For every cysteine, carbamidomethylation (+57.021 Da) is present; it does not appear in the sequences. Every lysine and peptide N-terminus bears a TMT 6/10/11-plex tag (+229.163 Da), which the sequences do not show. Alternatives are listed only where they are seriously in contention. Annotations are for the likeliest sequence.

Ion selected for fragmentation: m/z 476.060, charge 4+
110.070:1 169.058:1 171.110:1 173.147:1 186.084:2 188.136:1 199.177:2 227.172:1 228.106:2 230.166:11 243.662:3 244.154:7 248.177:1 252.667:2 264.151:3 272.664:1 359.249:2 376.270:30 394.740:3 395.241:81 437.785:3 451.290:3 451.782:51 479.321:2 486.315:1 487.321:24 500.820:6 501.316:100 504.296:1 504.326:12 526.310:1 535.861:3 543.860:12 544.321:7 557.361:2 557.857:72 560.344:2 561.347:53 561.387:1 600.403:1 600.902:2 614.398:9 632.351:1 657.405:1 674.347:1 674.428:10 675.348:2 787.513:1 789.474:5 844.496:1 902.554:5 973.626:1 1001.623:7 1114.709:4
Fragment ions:
171.11: internal LG
186.08: internal GQ
199.18: internal LL-CO
227.17: internal LL
230.17: cleaved tag
244.15: y2-NH3++
252.67: y2++
272.66: y3-NH3++
376.27: y1+
395.24: b3++
451.78: b4++
486.32: y2-H2O+
501.32: b5++
504.33: y2+
544.32: y3-NH3+
557.86: b6++
561.35: y3+
614.40: b7++
657.41: y4-NH3+
674.43: y4+
787.51: y5+
789.47: b3+
902.55: b4+
973.63: a5+
1001.62: b5+
1114.71: b6+
Suggested sequence: KSDIVLLLGQK (confidence 0.99)
Modified residues: only the fixed ones
Elemental formula: C79[13C]12H160N17[15N]3O22
Explained intensity: 85%
Bonds covered: 8 of 10
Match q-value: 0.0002
Protein match: Tyrosine-protein kinase Fer (Fer, P70451)
Observed mass: 1900.211 Da
Residues whose order the peaks leave open: K1-D3

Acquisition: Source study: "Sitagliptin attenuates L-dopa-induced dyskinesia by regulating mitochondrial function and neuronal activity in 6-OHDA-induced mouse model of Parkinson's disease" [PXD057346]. This sample is of Mus musculus origin. Conditions of this sample: run type: fraction series; material: striatum; mixed conditions: vehicle + L-dopa and sitagliptin + L-dopa; fraction: fraction 07. Enzyme: trypsin. Spectra from Orbitrap Exploris 240, fragmentation method HCD.